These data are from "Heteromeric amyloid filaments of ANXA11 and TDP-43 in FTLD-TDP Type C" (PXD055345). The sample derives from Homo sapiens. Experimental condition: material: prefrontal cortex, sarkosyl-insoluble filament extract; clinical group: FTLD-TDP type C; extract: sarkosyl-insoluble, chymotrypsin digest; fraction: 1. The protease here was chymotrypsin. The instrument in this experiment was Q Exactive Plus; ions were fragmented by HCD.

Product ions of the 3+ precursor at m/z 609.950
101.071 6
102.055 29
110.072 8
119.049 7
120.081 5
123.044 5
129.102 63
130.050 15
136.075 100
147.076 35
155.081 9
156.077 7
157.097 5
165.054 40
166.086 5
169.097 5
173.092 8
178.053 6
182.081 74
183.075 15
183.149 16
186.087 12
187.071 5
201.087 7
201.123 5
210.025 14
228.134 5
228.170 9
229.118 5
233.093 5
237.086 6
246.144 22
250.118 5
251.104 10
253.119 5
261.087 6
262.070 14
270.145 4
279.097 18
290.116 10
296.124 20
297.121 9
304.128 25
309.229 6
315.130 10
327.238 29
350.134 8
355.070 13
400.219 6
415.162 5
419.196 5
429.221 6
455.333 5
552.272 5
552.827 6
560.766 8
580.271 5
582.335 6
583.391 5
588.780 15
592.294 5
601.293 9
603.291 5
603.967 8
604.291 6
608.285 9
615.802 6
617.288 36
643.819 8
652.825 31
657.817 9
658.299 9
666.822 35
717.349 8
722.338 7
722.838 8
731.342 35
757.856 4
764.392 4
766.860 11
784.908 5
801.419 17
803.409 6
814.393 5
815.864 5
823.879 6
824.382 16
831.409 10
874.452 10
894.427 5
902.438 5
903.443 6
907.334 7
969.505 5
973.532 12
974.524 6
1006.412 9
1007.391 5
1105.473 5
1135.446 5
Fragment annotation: 182.081 is y1; 296.124 is y2; 228.170 is b2; 327.238 is b3; 455.333 is b4; 583.391 is b5; 588.780 is b10 2+; 617.288 is b11 2+; 666.822 is b12 2+; 731.342 is b13 2+; 766.860 is b14 2+; 823.879 is b15 2+; 279.097 is y2-NH3; 350.134 is y3-NH3; 309.229 is b3-H2O; 608.285 is b11-H2O 2+; 657.817 is b12-H2O 2+; 722.338 is b13-H2O 2+; 757.856 is b14-H2O 2+; 297.121 is internal EAN-H2O; 315.130 is internal EAN; 101.071 is immonium Q; 102.055 is immonium E; 136.075 is immonium Y; 722.838 is b13-H2O 2+ 13C
Assignment: KVVKQC(+57.02)C(+57.02)GTDGVEANY
Assignment confidence: 0.99
Modifications: carbamidomethylation on C6 and carbamidomethylation on C7 | Explained intensity: 41% | Bond coverage: 10 of 15 | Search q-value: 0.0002 | Source protein: Splicing factor 3B subunit 1 (SF3B1, O75533) | Residues: 790-805 | Species: Homo sapiens | Residues the ladder does not order: K1-V2, C6-D10